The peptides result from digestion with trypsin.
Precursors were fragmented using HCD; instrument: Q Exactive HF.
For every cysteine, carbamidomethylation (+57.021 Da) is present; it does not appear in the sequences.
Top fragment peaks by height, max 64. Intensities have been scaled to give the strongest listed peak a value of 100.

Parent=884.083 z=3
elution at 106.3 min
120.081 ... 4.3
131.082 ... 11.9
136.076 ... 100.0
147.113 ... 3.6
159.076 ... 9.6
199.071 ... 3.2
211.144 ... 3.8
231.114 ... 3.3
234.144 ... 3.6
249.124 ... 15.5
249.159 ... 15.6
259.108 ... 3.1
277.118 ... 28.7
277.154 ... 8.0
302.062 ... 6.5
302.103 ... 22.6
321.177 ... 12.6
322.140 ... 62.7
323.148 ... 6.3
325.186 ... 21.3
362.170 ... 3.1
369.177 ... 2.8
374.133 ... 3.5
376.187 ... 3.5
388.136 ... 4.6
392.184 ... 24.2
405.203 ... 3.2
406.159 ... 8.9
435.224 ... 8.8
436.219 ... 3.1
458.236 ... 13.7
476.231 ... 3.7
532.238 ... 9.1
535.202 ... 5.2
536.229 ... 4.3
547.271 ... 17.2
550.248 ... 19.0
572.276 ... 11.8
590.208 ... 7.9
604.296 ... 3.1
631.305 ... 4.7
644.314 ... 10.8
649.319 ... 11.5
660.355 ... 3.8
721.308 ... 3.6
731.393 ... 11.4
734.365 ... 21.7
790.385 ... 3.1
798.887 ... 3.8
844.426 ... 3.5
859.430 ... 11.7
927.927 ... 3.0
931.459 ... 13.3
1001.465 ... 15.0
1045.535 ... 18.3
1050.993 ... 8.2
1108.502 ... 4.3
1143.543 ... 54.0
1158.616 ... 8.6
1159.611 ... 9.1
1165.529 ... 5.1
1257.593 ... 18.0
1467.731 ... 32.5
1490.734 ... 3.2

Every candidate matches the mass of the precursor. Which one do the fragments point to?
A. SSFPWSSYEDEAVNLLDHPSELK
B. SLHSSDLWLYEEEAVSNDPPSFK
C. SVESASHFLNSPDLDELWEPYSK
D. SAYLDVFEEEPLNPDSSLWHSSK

D
A count of matched b and y ions gives 2 for A, 1 for B, 3 for C and 23 for D.

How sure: 0.99
Ions assigned: 136.08 Y immonium; 322.14 b3; 1143.54 y10; 1467.73 y13; 277.12 internal FE; 392.18 internal YLD; 734.37 y13^2; 325.19 internal PLN; 550.25 b5; 1257.59 y11; 249.16 internal YL-CO; 249.12 internal FE-CO; 1001.47 y17^2; 458.24 y4; 931.46 y8; 321.18 y3; 131.08 a2; 572.28 y10^2; 649.32 b6; 644.31 y5; 159.08 b2; 532.24 b5-H2O; 406.16 internal FEE; 435.22 b4; 1050.99 y18^2; 277.15 internal YL; 535.20 internal FEEE; 1165.53 b20^2; 631.31 b6-H2O; 388.14 internal EEE; 1108.50 y19^2; 120.08 F immonium; 798.89 y14^2; 211.14 internal PL; 234.14 y2; 147.11 y1; 844.43 y7; 376.19 internal VFE; 259.11 internal FE-H2O; 362.17 internal DVF; 927.93 y16^2